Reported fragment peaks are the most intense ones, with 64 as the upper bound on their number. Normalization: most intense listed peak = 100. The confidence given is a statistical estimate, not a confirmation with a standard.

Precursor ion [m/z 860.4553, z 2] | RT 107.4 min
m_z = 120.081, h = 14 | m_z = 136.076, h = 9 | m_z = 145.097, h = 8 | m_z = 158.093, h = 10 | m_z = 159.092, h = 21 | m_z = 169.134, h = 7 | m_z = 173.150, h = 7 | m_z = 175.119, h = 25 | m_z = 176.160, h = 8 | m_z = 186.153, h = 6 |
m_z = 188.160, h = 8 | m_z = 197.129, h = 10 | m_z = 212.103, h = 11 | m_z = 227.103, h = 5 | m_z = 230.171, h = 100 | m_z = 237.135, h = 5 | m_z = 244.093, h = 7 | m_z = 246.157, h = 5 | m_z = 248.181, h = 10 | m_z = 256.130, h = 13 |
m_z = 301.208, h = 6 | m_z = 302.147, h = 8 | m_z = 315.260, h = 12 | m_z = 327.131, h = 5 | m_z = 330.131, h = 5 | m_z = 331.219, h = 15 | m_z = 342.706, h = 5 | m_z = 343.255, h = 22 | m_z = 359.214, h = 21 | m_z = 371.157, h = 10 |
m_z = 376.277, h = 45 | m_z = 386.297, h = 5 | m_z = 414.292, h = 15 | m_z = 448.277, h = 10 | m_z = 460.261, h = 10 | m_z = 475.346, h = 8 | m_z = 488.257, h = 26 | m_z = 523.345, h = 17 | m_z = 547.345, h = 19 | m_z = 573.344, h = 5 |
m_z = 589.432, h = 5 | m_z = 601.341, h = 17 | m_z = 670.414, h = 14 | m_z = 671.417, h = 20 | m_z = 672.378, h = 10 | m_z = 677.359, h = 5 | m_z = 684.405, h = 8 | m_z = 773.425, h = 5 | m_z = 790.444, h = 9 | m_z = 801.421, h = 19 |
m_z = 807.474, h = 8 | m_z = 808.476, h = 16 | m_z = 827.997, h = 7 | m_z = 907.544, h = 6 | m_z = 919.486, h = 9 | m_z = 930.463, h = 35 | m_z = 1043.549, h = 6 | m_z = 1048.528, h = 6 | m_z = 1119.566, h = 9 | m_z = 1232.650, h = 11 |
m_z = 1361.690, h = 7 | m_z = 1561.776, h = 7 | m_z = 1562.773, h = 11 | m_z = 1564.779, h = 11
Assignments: y1 175.119, y7 677.359, y8 790.444, y9 919.486, y10 1048.528, y11 1119.566, y12 1232.650, y13 1361.690, b1 359.214, b2 488.257, b3 601.341, b4 672.378, b5 801.421, b6 930.463, b7 1043.549, y1-NH3 158.093, y3-NH3 302.147, a1 331.219, a2 460.261, a3 573.344, a5 773.425, internal-AEE 330.131, cleaved tag 230.171
First choice: (tmt)-EELAEELASSLSGR
Est. probability: 0.99
Runners-up: -
Mods: a TMT 6/10/11-plex tag on the N-terminus
Theoretical neutral mass: 1718.8889 Da
Matched intensity: 45%
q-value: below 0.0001
Residues whose order the peaks leave open: A8-G13

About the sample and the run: The sample derives from Mus musculus. Digestion of the proteins employed trypsin. Instrument = Orbitrap Fusion Lumos.